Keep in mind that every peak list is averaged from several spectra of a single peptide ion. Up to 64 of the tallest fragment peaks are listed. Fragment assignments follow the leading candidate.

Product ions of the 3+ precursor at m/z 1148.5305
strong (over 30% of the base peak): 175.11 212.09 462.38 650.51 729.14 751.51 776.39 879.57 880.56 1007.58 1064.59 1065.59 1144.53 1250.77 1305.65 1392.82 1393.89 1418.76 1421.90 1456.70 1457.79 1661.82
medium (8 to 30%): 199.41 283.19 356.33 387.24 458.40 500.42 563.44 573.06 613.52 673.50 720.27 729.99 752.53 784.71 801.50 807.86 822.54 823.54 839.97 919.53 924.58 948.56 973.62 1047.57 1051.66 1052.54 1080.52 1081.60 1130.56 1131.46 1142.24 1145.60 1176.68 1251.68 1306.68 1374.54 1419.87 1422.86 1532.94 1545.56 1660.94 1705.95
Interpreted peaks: {"175.11": "y(1) +R", "462.38": "y(4) +SSI", "563.44": "y(5) +T", "650.51": "y(6) +S", "751.51": "y(7) +T", "822.54": "y(8) +A", "879.57": "y(9) +G", "1007.58": "y(10) +Q", "1064.59": "y(11) +G", "1250.77": "y(12) +W", "1421.90": "y(14) +GN", "356.33": "b(3) +ILE", "1047.57": "b(8)", "1176.68": "b(9) +E", "1305.65": "b(10) +E", "1418.76": "b(11) +L", "1532.94": "b(12) +N", "1660.94": "b(14) +GA", "839.97": "y(16)-H2O^2", "199.41": "a(2)", "752.53": "y(7) iso1", "880.56": "y(9) iso1", "1065.59": "y(11) iso1", "1251.68": "y(12) iso1", "1306.68": "b(10) iso1", "1419.87": "b(11) iso1", "1422.86": "y(14) iso1"}
Proposed sequence: ILEYNEREEELNGASQM[Oxidation]GNWGQGATSTSSIR
Reliability: 98%
Modifications: oxidation on M17; Molecular formula: C142H223N43O55S; Bond coverage: 18 of 30; Order not fixed by the main ion series: I1-E3, Y4-E8, G13-A14, S15-M17, G18-N19, S28-I30

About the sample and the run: In terms of species, the sample is from Zea mays. The method of fragmentation was HCD. Low-resolution MS/MS; allow 0.5 m/z on fragment masses.